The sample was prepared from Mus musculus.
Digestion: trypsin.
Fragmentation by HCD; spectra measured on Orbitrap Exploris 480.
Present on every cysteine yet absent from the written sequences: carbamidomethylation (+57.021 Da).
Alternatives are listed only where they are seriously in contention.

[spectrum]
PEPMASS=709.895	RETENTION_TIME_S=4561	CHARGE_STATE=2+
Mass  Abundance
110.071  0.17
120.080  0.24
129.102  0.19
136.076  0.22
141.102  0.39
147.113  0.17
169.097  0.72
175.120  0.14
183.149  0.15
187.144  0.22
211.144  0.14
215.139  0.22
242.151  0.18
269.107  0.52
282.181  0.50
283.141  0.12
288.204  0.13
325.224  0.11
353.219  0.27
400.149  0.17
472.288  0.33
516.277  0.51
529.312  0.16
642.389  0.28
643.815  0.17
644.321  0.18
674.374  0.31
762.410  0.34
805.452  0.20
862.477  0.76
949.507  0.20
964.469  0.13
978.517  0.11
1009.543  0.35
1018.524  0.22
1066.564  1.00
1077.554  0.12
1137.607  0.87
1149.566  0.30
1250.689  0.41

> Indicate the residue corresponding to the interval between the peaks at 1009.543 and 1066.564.
The two peaks differ by 57.021; this matches glycine (G), residue mass 57.021.

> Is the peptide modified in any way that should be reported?
None to report.

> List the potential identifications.
1) APLAGFGYGLPISR (0.99)

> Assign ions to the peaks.
y10 1066.56, y11 1137.61, y8 862.48, b2 169.10, b3 282.18, y12 1250.69, a2 141.10, y9 1009.54, y4 472.29, y13++ 674.37, y6 642.39, b4 353.22, immonium F 120.08, immonium Y 136.08, y7 805.45, internal LAG 242.15, internal PL-CO 183.15, y1 175.12, internal PL 211.14, a4 325.22

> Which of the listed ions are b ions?
b2, b3 and b4.

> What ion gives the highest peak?
That's y10 at m/z 1066.564, in other words the last 10 residues (GFGYGLPISR), charge 1+.